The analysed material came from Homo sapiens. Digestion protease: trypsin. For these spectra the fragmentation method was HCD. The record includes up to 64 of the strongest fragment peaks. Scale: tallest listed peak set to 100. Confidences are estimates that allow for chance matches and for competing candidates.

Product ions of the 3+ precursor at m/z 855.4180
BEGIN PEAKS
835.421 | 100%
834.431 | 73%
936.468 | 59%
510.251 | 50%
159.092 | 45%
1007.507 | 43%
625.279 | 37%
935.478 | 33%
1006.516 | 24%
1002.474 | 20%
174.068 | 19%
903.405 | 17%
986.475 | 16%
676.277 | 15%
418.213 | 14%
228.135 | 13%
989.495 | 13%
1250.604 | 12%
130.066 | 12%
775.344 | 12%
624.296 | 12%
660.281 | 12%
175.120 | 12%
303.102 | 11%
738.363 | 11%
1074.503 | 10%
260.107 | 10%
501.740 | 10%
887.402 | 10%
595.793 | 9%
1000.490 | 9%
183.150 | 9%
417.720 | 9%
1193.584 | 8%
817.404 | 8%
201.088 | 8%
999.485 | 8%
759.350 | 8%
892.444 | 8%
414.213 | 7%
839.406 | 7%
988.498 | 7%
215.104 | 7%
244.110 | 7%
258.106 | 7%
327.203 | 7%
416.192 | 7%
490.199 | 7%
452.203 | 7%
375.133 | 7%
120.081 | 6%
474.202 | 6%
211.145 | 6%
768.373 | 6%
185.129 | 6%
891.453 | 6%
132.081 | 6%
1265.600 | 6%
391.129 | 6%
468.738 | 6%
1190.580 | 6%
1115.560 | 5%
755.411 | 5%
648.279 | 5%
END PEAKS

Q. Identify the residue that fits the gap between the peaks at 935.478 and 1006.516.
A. The interval measures 71.038 and matches alanine (A), residue mass 71.037.

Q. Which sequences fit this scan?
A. VDM[+15.9949]QWVQVLAEGWATPLNGFMR
Chance of being right: 0.99

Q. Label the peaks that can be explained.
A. 175.12: y1+, 510.25: y4+, 624.30: y5+, 834.43: y7+, 417.72: y7++, 935.48: y8+, 1006.52: y9+, 215.10: b2+, 490.20: b4+, 676.28: b5+, 775.34: b6+, 903.41: b7+, 1002.47: b8+, 1115.56: b9+, 817.40: y7-NH3+, 988.50: y9-H2O+, 989.50: y9-NH3+, 839.41: b7-CH4SO+, 648.28: a5+, 183.15: PL-CO internal, 185.13: LA internal, 201.09: AE internal, 211.15: PL internal, 228.14: VQ internal, 244.11: GW internal, 327.20: VQV internal, 391.13: DM[+15.9949]Q internal, 414.21: QWV internal, 416.19: GWAT internal, 120.08: immonium F, 159.09: immonium W

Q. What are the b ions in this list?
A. b2, b4, b5, b6, b7, b8 and b9.

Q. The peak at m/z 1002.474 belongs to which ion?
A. The annotation at m/z 1002.474 is b8+, which stands for the first 8 residues (VDMQWVQV), charge 1+.

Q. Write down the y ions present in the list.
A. y1, y4, y5, y7, y8 and y9.